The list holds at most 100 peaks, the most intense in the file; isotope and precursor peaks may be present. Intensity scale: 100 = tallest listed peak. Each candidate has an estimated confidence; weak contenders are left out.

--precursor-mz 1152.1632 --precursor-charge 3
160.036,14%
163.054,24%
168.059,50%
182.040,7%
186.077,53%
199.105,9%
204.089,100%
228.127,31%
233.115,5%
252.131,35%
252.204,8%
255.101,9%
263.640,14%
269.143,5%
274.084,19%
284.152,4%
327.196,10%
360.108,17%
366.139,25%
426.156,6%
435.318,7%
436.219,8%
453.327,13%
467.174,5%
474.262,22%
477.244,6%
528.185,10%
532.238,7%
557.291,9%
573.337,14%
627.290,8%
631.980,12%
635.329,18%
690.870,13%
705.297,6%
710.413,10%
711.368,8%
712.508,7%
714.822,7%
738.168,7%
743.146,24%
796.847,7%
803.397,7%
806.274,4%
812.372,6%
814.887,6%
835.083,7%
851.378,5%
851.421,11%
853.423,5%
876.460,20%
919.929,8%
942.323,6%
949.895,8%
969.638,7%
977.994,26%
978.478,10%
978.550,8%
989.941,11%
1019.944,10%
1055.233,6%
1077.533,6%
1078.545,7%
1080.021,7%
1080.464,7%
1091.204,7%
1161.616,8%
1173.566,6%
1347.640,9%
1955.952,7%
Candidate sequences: {"VQVFVTNLTDSSKWK carrying about 1703 Da of N-glycan of unsettled composition": "90%"}
Annotation:
  635.329 y5
  851.421 y7
  1078.545 y9
  228.127 b2
  327.196 b3
  474.262 b4
  573.337 b5
  803.397 b14(2+)
  1161.616 y10-18
  168.059 oxonium HexNAc-2H2O
  186.077 oxonium HexNAc-H2O
  204.089 oxonium HexNAc
  366.139 oxonium HexHexNAc
  528.185 oxonium Hex2HexNAc
  876.460 Y0(2+)
  977.994 Y1(2+)

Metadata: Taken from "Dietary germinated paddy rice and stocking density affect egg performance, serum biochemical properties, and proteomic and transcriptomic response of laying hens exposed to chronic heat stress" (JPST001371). The sample under study is from Gallus gallus. Laying hens under chronic cyclic heat stress were raised at low or high stocking density and fed diets with 0, 74 or 148 g/kg germinated paddy rice in a 2 × 3 factorial design. Serum was sampled at 0, 7 and 14 weeks and analysed by shotgun proteomics to find proteins responding to density and diet. Conditions of this sample: strain: Hy-line Brown; material: serum; heat stress: chronic cyclic 27-35 °C; method: nanoLC-MS/MS Q-TOF positive mode. The digesting enzyme was trypsin.